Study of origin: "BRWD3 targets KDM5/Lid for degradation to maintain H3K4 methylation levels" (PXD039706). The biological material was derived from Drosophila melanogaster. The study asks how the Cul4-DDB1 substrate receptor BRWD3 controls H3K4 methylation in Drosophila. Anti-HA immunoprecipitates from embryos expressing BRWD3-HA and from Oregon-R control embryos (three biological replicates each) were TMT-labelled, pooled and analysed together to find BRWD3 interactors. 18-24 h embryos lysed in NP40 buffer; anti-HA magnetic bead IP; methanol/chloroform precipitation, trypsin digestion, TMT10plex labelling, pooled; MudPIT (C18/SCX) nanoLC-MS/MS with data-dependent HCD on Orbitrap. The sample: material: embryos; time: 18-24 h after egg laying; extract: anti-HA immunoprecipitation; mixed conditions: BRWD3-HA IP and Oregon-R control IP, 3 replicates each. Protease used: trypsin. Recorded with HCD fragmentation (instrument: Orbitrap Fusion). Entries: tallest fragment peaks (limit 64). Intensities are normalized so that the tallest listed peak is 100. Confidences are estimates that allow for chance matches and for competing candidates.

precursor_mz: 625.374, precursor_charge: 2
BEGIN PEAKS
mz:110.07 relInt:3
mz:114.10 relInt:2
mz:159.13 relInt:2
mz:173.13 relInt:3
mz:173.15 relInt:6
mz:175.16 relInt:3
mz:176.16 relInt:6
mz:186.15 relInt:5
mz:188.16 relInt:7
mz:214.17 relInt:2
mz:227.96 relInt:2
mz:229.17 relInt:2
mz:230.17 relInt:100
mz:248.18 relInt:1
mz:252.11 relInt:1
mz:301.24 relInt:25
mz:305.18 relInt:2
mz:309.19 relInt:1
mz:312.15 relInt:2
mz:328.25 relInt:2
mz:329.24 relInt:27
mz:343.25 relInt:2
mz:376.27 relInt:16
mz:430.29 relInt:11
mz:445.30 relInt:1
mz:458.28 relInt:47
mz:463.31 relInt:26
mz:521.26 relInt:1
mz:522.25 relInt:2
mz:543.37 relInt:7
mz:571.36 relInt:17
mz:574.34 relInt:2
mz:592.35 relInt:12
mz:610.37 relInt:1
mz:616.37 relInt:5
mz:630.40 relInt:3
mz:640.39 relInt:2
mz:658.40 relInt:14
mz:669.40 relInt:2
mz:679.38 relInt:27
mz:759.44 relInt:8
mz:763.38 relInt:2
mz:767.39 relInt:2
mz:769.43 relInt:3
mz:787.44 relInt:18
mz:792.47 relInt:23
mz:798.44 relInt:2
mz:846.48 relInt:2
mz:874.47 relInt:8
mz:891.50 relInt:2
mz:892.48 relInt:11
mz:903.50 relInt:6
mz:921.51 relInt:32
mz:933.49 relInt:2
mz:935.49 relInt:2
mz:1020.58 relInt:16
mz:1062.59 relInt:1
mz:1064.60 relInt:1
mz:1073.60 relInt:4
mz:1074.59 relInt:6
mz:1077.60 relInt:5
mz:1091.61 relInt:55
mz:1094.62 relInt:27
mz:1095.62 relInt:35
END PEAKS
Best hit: [TMT6plex]-VELSESK[TMT6plex], probability 99%
Formula: C49[13C]8H98N10[15N]2O18
Calculated mass: 1248.7331 Da
Share of listed intensity explained: 66%
Bond coverage: 6 of 6
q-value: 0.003
Observed mass: 1248.733 Da
Order taken from the database: none
Assignments: 230.17 whole tag, 301.24 a1, 329.24 b1, 376.27 y1, 430.29 a2, 445.30 y2-H2O, 458.28 b2, 463.31 y2, 543.37 a3, 571.36 b3, 574.34 y3-H2O, 592.35 y3, 616.37 parent-H2O^2, 630.40 a4, 640.39 b4-H2O, 658.40 b4, 679.38 y4, 759.44 a5, 769.43 b5-H2O, 787.44 b5, 792.47 y5, 846.48 a6, 874.47 b6, 903.50 y6-H2O, 921.51 y6